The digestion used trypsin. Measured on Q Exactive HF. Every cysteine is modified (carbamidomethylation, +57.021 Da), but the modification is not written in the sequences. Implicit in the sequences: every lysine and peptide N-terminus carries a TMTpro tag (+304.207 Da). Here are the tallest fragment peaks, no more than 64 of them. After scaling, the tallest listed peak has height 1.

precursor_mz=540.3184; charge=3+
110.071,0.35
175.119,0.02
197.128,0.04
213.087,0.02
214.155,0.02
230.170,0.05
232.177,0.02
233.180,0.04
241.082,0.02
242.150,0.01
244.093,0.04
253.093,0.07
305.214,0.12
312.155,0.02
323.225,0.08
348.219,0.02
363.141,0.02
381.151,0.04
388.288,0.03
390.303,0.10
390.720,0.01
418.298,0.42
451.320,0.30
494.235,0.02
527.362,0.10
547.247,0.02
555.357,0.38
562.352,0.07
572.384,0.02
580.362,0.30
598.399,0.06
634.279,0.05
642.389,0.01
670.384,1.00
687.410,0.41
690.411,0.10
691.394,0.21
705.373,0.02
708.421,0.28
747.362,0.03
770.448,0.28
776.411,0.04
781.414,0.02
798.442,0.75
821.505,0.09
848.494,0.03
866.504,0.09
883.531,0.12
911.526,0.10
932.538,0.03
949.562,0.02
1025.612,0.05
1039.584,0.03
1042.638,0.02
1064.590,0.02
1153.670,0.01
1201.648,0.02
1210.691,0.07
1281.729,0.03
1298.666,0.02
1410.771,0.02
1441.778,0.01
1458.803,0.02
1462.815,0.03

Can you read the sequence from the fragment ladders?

With a charge of 3+, the precursor at m/z 540.3184 amounts to 1617.933 Da as a neutral molecule.

y ladder as read from the C-terminus, with water plus a proton (19.018) as the base:
y1 451.320: +432.302 = K(+304.21)
y2 580.362: +129.042 = E
y3 708.421: +128.059 = Q
y4 821.505: +113.084 = L/I
y5 949.562: +128.057 = Q
y6 1064.590: +115.028 = D
y7 1201.648: +137.058 = H
MH+ exceeds the last y ion by 417.29, corresponding to L/I with the terminal +304.21

b series, read from the N-terminus, starting from a proton (1.007):
b1 418.298: +417.291 = L/I with the terminal +304.21
b2 555.357: +137.059 = H
b3 670.384: +115.027 = D
b4 798.442: +128.058 = Q
b5 911.526: +113.084 = L/I
b6 1039.584: +128.058 = Q
From the final b ion to the full peptide (MH+, water subtracted): 561.35 = maybe E + K(+304.21); order not shown

The assignment is IHDQIQEK, and calculation gives its mass as 1617.934 Da. Note that the steps do not separate L from I.

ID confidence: 99%
Ions assigned:
- 451.320: y1
- 580.362: y2
- 708.421: y3
- 821.505: y4
- 949.562: y5
- 1064.590: y6
- 1201.648: y7
- 418.298: b1
- 555.357: b2
- 670.384: b3
- 798.442: b4
- 911.526: b5
- 1039.584: b6
- 562.352: y2-H2O
- 690.411: y3-H2O
- 691.394: y3-NH3
- 932.538: y5-NH3
- 781.414: b4-NH3
- 390.720: b4-H2O++
- 390.303: a1
- 527.362: a2
- 642.389: a3
- 770.448: a4
- 883.531: a5
- 214.155: int. QI-CO
- 242.150: int. QI
- 244.093: int. DQ
- 253.093: int. HD
- 381.151: int. HDQ
- 494.235: int. HDQI
- 110.071: immonium H
- 305.214: intact tag